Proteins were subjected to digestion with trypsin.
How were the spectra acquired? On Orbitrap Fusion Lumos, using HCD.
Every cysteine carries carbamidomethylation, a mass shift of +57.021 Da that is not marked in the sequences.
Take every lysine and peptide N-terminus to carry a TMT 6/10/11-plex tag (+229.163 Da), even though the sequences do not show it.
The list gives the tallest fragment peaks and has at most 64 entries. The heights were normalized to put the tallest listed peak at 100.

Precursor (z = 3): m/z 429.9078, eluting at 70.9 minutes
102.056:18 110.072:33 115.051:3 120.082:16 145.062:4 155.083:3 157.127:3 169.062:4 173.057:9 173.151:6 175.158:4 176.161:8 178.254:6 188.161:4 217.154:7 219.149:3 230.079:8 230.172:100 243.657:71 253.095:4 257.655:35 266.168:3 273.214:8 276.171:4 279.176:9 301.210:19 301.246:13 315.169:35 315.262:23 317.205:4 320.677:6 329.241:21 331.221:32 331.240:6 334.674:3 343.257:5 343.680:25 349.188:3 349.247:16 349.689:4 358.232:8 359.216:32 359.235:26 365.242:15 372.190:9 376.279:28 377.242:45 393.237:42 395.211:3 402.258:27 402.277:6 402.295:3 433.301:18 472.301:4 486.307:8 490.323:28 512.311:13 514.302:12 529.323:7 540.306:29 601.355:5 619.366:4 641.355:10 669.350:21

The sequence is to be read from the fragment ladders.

The precursor has m/z 429.9078 and charge 3+, which gives a neutral mass of 1286.702 Da.

y ladder (C-terminus first), start = water + proton (19.018):
y1 376.279: +357.261 = K(+229.16)
y2 433.301: +57.022 = G
y3 490.323: +57.022 = G
y4 619.366: +129.043 = E
Last y ion to MH+: 668.34 = an open gap

b series, N-terminal end first, starting from the mass of a proton (1.007):
b1 393.237: +392.230 = Y with the terminal +229.16
b2 540.306: +147.069 = F
b3 669.350: +129.044 = E

The matched sequence, YFEEGGK, has a theoretical mass of 1286.691 Da.

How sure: 0.99
Fragment assignments: y1 376.28 | y2 433.30 | y2^2 217.15 | y3 490.32 | y4 619.37 | b1 393.24 | b2 540.31 | b3 669.35 | y4-18 601.36 | a1 365.24 | a2 512.31 | a3 641.36 | imm. E 102.06 | imm. F 120.08 | cleaved tag 230.17